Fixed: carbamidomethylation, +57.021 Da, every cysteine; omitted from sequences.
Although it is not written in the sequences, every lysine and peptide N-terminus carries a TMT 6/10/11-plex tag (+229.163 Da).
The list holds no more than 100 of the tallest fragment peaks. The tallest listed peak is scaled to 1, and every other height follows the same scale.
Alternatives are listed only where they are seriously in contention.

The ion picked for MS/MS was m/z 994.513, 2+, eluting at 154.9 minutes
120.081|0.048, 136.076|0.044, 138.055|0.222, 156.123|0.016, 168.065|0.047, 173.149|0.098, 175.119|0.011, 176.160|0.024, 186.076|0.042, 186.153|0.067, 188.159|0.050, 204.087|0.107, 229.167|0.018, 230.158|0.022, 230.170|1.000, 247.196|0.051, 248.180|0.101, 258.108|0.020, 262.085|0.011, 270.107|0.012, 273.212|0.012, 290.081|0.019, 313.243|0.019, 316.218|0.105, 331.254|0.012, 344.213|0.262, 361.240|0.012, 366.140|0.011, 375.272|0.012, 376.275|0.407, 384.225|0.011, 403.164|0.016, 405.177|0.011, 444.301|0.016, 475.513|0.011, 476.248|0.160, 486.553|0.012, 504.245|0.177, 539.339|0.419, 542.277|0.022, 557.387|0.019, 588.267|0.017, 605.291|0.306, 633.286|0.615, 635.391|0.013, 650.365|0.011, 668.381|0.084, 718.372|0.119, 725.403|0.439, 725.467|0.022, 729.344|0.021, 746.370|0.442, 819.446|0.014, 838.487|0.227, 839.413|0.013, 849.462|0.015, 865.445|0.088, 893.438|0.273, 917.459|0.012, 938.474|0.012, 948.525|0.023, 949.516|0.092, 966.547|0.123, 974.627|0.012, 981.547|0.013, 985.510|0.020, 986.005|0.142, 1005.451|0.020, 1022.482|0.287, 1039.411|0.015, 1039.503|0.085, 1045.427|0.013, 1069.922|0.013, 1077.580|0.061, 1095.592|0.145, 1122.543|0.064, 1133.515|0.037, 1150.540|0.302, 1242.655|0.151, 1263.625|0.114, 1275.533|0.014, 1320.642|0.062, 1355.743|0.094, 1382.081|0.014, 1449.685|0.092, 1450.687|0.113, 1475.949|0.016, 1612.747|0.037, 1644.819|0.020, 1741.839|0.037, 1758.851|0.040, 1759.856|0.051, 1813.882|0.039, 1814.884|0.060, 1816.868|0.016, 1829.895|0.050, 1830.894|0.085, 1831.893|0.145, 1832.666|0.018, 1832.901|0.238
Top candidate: NCELFEQLGEYK
Certainty: 99%
Lower-ranked matches: nothing close
Modifications: only the fixed ones
Intensity explained: 77%
Protein: Albumin (ALB, P02768)
Precursor neutral mass: 1987.011 Da
Order taken from the database: none
Fragment assignments: 120.081 [immonium F]; 136.076 [immonium Y]; 230.170 [tag ion]; 258.108 [int EQ]; 262.085 [int CE-CO]; 290.081 [int CE]; 316.218 [a(1)]; 344.213 [b(1)]; 376.275 [y(1)]; 403.164 [int CEL]; 405.177 [int FEQ]; 476.248 [a(2)]; 504.245 [b(2)]; 539.339 [y(2)]; 605.291 [a(3)]; 633.286 [b(3)]; 650.365 [y(3)-H2O]; 668.381 [y(3)]; 718.372 [a(4)]; 725.403 [y(4)]; 729.344 [b(4)-NH3]; 746.370 [b(4)]; 838.487 [y(5)]; 865.445 [a(5)]; 893.438 [b(5)]; 949.516 [y(6)-NH3]; 966.547 [y(6)]; 985.510 [parent-H2O++]; 986.005 [parent-NH3++]; 1005.451 [b(6)-NH3]; 1022.482 [b(6)]; 1077.580 [y(7)-H2O]; 1095.592 [y(7)]; 1122.543 [a(7)]; 1133.515 [b(7)-NH3]; 1150.540 [b(7)]; 1242.655 [y(8)]; 1263.625 [b(8)]; 1320.642 [b(9)]; 1355.743 [y(9)]; 1449.685 [b(10)]; 1450.687 [b(10) isotope]; 1612.747 [b(11)]; 1644.819 [y(11)]

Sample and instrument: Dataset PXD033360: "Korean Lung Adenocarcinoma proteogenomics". The sample under study is from Homo sapiens. Sample conditions: material: lung tissue; clinical group: never-smoker lung adenocarcinoma without EGFR or ALK alteration; extract: tryptic peptides, high-pH reversed-phase fraction, global proteome; fraction: 10. Digestion protease: trypsin. Acquired on Q Exactive with HCD.